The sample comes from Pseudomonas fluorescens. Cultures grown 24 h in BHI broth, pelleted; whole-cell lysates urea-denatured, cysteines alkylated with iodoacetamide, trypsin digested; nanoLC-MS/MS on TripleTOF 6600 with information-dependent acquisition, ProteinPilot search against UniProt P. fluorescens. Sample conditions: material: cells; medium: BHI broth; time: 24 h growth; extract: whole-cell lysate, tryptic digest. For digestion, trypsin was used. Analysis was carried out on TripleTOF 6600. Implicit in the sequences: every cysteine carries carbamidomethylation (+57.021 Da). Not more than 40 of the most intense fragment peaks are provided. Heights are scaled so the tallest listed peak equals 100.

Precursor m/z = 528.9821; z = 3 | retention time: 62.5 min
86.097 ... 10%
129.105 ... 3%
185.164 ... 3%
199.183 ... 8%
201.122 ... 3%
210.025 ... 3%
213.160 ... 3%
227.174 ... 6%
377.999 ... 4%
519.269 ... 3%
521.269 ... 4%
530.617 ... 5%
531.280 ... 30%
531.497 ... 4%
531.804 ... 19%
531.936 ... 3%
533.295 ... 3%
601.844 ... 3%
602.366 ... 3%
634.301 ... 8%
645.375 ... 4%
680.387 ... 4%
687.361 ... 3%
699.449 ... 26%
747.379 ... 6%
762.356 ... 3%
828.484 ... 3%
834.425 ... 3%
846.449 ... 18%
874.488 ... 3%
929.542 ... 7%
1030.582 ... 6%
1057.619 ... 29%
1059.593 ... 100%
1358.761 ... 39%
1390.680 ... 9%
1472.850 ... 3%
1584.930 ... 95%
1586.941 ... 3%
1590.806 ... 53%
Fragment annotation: 699.449 (y6), 828.484 (y7 +E), 929.542 (y8 +T), 1030.582 (y9 +T), 601.844 (y11²⁺ +TA), 1358.761 (y13 +GV), 227.174 (b2 +IL), 199.183 (a2), 1584.930 (precursor), 86.097 (imm L/I)
Peptide: ILGVTATTEPSVIKR
Est. probability: 45%
Also possible: LLGVTATTEPSVIKR [45%]